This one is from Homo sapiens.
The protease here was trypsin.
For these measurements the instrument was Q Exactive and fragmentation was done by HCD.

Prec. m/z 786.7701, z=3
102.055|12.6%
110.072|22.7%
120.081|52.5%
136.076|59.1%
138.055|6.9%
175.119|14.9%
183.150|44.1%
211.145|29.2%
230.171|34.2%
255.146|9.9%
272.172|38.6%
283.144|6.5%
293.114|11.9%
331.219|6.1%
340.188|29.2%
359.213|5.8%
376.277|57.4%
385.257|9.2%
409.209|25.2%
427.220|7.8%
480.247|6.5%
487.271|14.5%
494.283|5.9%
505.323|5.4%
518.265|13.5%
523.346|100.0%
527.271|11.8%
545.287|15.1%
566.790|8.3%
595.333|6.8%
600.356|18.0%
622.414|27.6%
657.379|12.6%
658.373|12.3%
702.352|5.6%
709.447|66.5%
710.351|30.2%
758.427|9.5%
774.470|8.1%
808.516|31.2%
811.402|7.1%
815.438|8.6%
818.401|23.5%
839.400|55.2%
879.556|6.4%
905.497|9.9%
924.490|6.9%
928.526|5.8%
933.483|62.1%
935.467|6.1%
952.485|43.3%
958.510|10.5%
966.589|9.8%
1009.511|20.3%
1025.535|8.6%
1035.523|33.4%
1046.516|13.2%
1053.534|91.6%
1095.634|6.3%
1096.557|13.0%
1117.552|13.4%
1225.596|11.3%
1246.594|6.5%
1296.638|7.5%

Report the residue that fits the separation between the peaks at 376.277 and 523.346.
The difference is 147.069, which corresponds to phenylalanine (F), residue mass 147.068.

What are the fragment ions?
y1 +K[TMT6plex] (376.277), y2 +F (523.346), y3 +V (622.414), y4 +S (709.447), y5 +V (808.516), y6 +A (879.556), y7 +S (966.589), y8 +E (1095.634), b1 +[TMT6plex]-T (331.219), b2 +Y (494.283), b3 +T (595.333), b5 +DE (839.400), b6 +L (952.485), b7 +T (1053.534), y15-NH3++ (924.490), b7-H2O (1035.523), a5 (811.402), a7 (1025.535), int. PI-CO (183.150), int. PI (211.145), int. PIE (340.188), int. PIES (427.220), imm. E (102.055), imm. F (120.081), imm. Y (136.076), cleaved tag (230.171)

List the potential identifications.
[TMT6plex]-TYTDELTPIESAVSVFK[TMT6plex], secure

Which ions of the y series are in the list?
y1, y2, y3, y4, y5, y6, y7 and y8.

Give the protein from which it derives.
NADH dehydrogenase [ubiquinone] iron-sulfur protein 3, mitochondrial (NDUFS3, O75489), residues 145 to 161.

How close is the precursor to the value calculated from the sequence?
A theoretical m/z of 786.7663 puts the error at +4.8 ppm.

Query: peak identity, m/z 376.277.
At m/z 376.277: y1, corresponding to the last residue (K), charge 1+.